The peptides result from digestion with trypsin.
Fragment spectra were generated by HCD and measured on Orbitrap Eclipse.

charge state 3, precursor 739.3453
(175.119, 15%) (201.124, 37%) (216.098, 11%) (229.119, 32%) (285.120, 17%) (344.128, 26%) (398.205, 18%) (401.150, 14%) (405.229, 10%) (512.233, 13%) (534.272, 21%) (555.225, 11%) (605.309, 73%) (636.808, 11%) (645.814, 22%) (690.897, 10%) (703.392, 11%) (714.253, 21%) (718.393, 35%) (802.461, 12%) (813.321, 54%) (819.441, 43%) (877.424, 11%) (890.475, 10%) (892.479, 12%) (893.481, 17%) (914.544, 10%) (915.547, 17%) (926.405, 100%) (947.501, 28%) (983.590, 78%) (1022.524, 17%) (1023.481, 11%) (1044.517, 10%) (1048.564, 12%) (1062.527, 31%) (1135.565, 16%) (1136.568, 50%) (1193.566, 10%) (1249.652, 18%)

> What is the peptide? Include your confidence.
1. DC(cam)TEHAVLPMDGATLAEVMR (confidence 99%)

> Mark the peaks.
175.119 -> y1 | 405.229 -> y3 | 534.272 -> y4 | 605.309 -> y5 | 718.393 -> y6 | 819.441 -> y7 | 890.475 -> y8 | 947.501 -> y9 | 1062.527 -> y10 | 1193.566 -> y11 | 645.814 -> y12++ | 714.253 -> b6 | 813.321 -> b7 | 926.405 -> b8 | 512.233 -> b9++ | 1044.517 -> y10-H2O | 636.808 -> y12-H2O++ | 201.124 -> int(EV-CO) | 229.119 -> int(EV) | 344.128 -> int(PMD) | 401.150 -> int(PMDG)

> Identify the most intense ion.
m/z 926.405 is identified as b8, representing the first 8 residues (DCTEHAVL), charge 1+.